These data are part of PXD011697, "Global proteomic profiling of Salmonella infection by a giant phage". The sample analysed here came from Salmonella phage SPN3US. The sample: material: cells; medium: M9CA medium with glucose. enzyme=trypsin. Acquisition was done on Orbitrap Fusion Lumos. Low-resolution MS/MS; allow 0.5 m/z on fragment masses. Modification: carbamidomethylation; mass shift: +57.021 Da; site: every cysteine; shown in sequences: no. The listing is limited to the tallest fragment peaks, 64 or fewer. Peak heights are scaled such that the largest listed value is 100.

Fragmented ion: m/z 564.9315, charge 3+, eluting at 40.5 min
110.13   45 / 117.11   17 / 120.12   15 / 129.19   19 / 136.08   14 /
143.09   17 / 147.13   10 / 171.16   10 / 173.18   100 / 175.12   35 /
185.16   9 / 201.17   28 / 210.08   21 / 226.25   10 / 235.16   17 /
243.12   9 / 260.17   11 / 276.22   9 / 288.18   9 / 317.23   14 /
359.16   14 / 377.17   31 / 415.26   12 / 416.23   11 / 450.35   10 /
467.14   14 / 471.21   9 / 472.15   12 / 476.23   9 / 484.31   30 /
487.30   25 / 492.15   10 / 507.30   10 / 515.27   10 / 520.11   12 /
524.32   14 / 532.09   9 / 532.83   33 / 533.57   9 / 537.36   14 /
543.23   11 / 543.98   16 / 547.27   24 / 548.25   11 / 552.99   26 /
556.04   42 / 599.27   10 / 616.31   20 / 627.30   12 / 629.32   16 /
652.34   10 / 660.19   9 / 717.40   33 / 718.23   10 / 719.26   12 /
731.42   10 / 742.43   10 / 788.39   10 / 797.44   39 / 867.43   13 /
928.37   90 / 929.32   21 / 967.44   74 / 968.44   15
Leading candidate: VCDTIHPQIHDSDR
Conf.: very high, 99%
Modifications: only the fixed ones
Precursor error: +2.4 ppm
Explained intensity: 35%
Backbone bonds with an ion: 10 of 13
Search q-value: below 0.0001
Explained peaks:
| m/z | ion |
|---|---|
| 175.12 | y1 |
| 377.17 | y3 |
| 492.15 | y4 |
| 629.32 | y5 |
| 742.43 | y6 |
| 967.44 | y8 |
| 484.31 | y8^2 |
| 552.99 | y9^2 |
| 660.19 | y11^2 |
| 717.40 | y12^2 |
| 797.44 | y13^2 |
| 260.17 | b2 |
| 532.83 | b9^2 |
| 359.16 | y3-18 |
| 476.23 | b4 or b8^2 |
| 110.13 | H immonium |
| 968.44 | y8 13C |